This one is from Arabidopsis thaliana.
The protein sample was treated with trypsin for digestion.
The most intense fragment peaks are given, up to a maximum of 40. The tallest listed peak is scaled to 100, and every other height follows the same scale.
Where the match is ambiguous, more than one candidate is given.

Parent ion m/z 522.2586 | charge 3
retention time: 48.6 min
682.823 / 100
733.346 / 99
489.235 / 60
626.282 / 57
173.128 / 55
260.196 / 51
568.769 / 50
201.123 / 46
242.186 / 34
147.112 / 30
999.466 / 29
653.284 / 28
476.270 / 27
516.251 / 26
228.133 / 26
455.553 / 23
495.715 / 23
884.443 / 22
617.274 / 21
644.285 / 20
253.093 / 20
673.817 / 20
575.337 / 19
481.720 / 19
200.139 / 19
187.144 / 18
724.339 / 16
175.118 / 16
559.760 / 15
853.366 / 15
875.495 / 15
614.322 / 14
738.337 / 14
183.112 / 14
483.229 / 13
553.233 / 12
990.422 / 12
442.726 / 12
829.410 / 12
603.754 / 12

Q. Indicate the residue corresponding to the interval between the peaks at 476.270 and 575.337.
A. Taking the difference yields 99.067, in agreement with valine (V), residue mass 99.068.

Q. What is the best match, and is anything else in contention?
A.
#1 VTLDHN(deam)GDHVSELK: 0.99

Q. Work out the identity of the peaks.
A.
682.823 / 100 y12++
733.346 / 99 y13++
489.235 / 60 y13+++
626.282 / 57 y11++
173.128 / 55 a2+
260.196 / 51 y2+
568.769 / 50 y10++
201.123 / 46 b2+
242.186 / 34 y2-H2O+
147.112 / 30 y1+
999.466 / 29 y9+
653.284 / 28 b12++
476.270 / 27 y4+
516.251 / 26 parent-H2O+++
228.133 / 26 ?
455.553 / 23 y12+++
495.715 / 23 b9++
884.443 / 22 y8+
617.274 / 21 y11-H2O++
644.285 / 20 b12-H2O++
253.093 / 20 DH internal
673.817 / 20 y12-H2O++
575.337 / 19 y5+
481.720 / 19 ?
200.139 / 19 ?
187.144 / 18 ?
724.339 / 16 y13-H2O++
175.118 / 16 ?
559.760 / 15 y10-H2O++
853.366 / 15 b8+
875.495 / 15 ?
614.322 / 14 ?
738.337 / 14 b7+
183.112 / 14 b2-H2O+
483.229 / 13 ?
553.233 / 12 ?
990.422 / 12 b9+
442.726 / 12 y8++
829.410 / 12 ?
603.754 / 12 ?